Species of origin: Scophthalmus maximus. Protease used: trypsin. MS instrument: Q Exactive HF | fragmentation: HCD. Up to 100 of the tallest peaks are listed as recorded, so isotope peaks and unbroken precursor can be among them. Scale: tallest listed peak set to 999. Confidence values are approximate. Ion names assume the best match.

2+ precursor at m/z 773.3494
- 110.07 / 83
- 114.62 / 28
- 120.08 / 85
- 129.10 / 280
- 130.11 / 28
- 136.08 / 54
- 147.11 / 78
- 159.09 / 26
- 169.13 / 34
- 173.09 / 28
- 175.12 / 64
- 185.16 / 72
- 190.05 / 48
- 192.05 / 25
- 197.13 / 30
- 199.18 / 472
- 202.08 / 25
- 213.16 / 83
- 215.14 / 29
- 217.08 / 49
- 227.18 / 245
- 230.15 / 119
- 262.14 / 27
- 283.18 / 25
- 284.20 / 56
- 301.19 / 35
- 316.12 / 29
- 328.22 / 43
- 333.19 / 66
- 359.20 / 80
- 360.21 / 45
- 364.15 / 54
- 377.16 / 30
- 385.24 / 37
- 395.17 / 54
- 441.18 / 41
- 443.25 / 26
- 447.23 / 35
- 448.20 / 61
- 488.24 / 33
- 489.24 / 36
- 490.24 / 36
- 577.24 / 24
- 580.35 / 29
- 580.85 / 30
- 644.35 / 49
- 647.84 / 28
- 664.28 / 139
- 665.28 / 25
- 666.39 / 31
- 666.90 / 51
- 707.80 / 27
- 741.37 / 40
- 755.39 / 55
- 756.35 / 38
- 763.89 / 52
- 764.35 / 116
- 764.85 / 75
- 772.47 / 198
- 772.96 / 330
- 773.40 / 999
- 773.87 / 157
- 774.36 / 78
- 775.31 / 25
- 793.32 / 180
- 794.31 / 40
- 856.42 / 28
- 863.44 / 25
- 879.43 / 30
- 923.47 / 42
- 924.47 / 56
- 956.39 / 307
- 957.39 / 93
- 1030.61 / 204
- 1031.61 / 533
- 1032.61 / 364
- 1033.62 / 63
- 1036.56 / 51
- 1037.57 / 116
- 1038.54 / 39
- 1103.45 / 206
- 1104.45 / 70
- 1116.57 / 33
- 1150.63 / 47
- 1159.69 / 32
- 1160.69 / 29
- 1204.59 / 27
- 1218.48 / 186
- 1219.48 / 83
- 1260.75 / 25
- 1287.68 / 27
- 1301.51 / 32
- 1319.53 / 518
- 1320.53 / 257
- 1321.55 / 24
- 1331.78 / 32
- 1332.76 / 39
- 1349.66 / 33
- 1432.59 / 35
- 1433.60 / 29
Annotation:
147.11: y1 +K
262.14: y2 +D
448.20: y4 +DA
577.24: y5 +E
664.28: y6 +S
793.32: y7 +E
956.39: y8 +Y
1103.45: y9 +F
1218.48: y10 +D
1319.53: y11 +T
1432.59: y12 +L
227.18: b2 +LL
328.22: b3 +T
443.25: b4 +D
129.10: y1-H2O
775.31: y7-H2O
1301.51: y11-H2O
707.80: y12-H2O 2+
199.18: a2
764.35: parent-H2O 2+
197.13: internal LT-H2O
215.14: internal LT
217.08: internal TD
364.15: internal TDF
120.08: Imm-F
136.08: Imm-Y
130.11: y1-H2O isotope
665.28: y6 isotope
764.85: parent-H2O 2+ isotope
957.39: y8 isotope
1219.48: y10 isotope
1320.53: y11 isotope
1433.60: y12 isotope
Sequence: LLTDFYESEDADK
How sure: 0.99
Modifications: none
Formula: C68H100N14O27
Calculated mass: 1544.6882 Da
Explained intensity: 42%
Cleavages seen: 11 of 12
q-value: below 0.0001
Source protein: 1-acylglycerol-3-phosphate O-acyltransferase 5 (AGPAT5, A0A2U9CDD9)
Position in protein: 292-304
Species: Scophthalmus maximus
Observed mass: 1544.684 Da
Residues the ladder does not order: D10-A11